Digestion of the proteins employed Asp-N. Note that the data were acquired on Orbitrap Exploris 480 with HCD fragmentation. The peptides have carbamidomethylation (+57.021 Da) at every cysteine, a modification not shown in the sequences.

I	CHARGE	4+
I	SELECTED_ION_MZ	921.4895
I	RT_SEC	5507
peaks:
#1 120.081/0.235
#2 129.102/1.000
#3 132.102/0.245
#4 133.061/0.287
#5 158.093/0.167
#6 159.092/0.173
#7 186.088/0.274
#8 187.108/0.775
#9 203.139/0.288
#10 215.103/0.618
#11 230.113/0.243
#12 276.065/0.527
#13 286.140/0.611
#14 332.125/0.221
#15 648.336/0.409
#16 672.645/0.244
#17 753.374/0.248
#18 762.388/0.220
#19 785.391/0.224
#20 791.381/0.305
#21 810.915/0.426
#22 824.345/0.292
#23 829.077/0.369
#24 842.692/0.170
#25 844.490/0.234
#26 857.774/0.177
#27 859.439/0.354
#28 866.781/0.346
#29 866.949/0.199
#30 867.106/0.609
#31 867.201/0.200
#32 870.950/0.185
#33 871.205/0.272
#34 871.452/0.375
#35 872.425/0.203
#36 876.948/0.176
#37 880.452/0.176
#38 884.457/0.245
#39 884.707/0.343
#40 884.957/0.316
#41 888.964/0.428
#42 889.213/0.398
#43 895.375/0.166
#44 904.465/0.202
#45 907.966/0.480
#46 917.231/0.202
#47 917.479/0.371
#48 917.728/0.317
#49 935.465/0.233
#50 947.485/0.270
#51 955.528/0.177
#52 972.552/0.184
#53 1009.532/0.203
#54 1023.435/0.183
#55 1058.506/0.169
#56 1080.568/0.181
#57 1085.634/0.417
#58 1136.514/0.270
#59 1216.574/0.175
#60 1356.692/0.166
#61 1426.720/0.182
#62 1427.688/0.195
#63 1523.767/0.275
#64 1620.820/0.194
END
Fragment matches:
y1	132.102
y2	203.139
y8	844.490
y9	972.552
y10	1085.634
b2	276.065
b6	824.345
b7	895.375
b9	1023.435
b10	1136.514
b18 3+	672.645
b21 3+	791.381
b22 3+	829.077
b24 3+	904.465
y9-NH3	955.528
precursor-NH3 4+	917.231
imm(F)	120.081
precursor-NH3 4+ isotope	917.479
precursor-NH3 4+ 2nd isotope	917.728
Matches:
#1 DCFCKIAAGIKNNSNGHQLKDLILQKGITQNAL (prob. 0.90)
Modified residues: only the fixed ones | Error: +5.6 ppm | Share of listed intensity explained: 27% | Cleavages seen: 13 of 32 | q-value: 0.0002 | Neutral mass: 3681.929 Da | Order not shown by the fragments: D1-C2, F3-I6, A8-G9, K11-Q18, L19-D21, K26-N31